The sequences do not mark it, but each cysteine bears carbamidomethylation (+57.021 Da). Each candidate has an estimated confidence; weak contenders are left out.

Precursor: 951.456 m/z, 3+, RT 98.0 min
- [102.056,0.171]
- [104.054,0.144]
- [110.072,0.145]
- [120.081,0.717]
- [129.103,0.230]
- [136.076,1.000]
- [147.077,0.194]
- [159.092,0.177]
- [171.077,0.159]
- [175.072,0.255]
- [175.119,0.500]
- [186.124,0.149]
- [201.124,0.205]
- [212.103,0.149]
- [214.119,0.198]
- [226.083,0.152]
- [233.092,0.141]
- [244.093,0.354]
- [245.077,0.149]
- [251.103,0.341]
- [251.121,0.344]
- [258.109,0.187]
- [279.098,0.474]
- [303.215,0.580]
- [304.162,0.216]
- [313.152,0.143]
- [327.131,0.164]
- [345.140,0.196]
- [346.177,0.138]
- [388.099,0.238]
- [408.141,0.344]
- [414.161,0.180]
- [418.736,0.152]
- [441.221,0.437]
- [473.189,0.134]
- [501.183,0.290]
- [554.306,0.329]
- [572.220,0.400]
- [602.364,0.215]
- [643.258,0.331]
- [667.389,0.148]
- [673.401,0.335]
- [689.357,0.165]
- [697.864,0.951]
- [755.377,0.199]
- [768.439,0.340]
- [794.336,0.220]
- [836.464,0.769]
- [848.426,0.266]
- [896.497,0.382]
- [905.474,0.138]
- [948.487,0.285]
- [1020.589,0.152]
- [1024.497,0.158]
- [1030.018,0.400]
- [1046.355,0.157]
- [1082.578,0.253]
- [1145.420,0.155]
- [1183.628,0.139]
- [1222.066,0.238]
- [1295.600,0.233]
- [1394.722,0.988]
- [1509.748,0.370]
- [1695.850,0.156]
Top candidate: SSSTSMNVYSLSVDPNTWQTLLHER
Estimated probability: 99%
PTMs: none
Chemical formula: C122H190N34O43S
Theoretical neutral mass: 2851.3447 Da
Share of listed intensity explained: 58%
Protein match: Gasdermin-D (GSDMD, P57764)
Location: 113-137
Species: Homo sapiens
Measured neutral mass: 2851.346 Da
Assigned peaks: imm E (102.056); imm M (104.054); imm H (110.072); imm Y (136.076); a2 (147.077); imm W (159.092); b2 (175.072); y1 (175.119); int. NV-CO (186.124); int. SL (201.124); int. PN (212.103); int. NV (214.119); int. YS-H2O (233.092); b3-H2O (244.093); int. YS (251.103); y2 (304.162); int. PNT (313.152); int. DPN (327.131); b4-H2O (345.140); y3 (441.221); y4 (554.306); y5 (667.389); y11-NH3 2+ (689.357); y11 2+ (697.864); y12 2+ (755.377); y6 (768.439); b8 (794.336); y14 2+ (848.426); y7 (896.497); y16 2+ (948.487); y17 2+ (1030.018); y8 (1082.578); y9 (1183.628); y11 (1394.722); y12 (1509.748); y14 (1695.850)

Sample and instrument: Biological source: Homo sapiens. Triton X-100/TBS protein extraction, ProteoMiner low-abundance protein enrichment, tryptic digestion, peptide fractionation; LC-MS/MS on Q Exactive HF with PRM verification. Experimental condition: material: bladder tissue; method: LC-MS/MS, Q Exactive HF. Peptides were fragmented with HCD.